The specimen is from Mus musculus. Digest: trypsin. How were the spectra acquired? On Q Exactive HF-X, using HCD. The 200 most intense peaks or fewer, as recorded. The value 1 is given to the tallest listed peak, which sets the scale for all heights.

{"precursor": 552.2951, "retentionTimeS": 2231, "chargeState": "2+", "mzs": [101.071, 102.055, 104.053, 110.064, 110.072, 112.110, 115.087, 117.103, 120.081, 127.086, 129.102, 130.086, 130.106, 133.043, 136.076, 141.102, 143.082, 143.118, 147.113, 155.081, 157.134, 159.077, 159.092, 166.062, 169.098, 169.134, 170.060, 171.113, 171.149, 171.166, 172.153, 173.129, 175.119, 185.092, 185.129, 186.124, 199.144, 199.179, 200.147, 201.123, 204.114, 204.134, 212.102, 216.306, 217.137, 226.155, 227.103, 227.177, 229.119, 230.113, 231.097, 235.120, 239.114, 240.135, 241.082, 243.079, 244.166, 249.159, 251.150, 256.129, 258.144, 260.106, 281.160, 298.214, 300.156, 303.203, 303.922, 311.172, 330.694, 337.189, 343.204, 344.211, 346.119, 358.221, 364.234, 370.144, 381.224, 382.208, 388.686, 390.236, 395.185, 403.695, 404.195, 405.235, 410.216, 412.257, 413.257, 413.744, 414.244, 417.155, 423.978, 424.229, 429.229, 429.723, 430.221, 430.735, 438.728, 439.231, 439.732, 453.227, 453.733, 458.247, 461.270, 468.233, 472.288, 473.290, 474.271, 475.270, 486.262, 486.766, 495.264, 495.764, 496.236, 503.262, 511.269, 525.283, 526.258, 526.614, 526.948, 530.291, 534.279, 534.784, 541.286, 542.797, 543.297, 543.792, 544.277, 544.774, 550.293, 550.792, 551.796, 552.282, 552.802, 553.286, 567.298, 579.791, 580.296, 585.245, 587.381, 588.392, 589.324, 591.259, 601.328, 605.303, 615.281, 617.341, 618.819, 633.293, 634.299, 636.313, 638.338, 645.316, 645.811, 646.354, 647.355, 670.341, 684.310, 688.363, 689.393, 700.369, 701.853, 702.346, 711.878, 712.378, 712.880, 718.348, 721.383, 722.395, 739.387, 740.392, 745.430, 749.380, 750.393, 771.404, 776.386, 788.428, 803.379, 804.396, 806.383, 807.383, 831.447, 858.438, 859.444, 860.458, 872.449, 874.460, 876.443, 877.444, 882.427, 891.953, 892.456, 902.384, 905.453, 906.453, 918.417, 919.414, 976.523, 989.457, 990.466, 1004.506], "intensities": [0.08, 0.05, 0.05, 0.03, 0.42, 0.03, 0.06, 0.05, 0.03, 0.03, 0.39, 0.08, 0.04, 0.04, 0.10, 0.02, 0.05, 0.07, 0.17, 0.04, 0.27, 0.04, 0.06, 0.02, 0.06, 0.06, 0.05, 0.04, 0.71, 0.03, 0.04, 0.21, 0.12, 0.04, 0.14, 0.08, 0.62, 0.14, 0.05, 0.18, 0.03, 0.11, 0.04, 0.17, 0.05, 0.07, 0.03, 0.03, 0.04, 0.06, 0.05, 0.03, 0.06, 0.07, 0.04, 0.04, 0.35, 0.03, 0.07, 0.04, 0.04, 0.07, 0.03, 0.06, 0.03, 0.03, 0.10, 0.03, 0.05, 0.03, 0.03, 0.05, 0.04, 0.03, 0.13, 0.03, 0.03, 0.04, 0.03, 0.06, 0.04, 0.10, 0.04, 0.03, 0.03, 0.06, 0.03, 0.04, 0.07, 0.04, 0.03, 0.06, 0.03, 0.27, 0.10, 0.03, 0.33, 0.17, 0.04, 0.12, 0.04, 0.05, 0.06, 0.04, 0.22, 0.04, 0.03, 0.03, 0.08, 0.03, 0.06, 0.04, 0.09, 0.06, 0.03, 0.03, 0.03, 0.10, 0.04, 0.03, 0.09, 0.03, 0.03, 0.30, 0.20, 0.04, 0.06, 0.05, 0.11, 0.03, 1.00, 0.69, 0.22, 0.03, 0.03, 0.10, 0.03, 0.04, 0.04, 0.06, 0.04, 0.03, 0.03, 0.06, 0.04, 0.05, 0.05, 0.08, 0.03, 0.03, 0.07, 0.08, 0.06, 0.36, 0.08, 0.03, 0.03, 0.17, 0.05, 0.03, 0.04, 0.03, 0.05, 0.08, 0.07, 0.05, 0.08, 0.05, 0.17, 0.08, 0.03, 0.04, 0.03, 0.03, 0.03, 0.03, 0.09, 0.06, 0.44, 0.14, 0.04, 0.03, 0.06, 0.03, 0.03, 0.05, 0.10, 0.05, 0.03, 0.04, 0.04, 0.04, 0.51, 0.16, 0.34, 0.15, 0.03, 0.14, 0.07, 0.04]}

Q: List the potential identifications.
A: VVVC(+57.02)GQASVGK
Assignment confidence: fairly confident, 90%
Next best: none close

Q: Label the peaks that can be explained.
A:
mz,ion
101.071,imm. Q
129.102,y1-18
130.086,y1-17
130.106,y1-18 iso1
133.043,imm. C(cam)
147.113,y1
171.149,a2
172.153,a2 iso1
186.124,y2-18
199.144,b2
200.147,b2 iso1
204.134,y2
240.135,internal-ASV-18
258.144,internal-ASV
298.214,b3
303.203,y3
346.119,internal-C(+57.02)GQ
390.236,y4
395.185,y8-17^2
403.695,y8^2
404.195,y8^2 iso1
417.155,internal-C(+57.02)GQA
453.227,y9^2
453.733,y9^2 iso1
458.247,b4
461.270,y5
543.792,p-17^2
589.324,y6
646.354,y7
647.355,y7 iso1
806.383,y8
807.383,y8 iso1
905.453,y9
906.453,y9 iso1
1004.506,y10
Another precursor seems to contribute: LADDSEPTVR (2+, m/z 551.77): y1 175.119, b2 185.129, b3 300.156, y4 472.288, y5 601.328, y6 688.363, y8 918.417, y9 989.457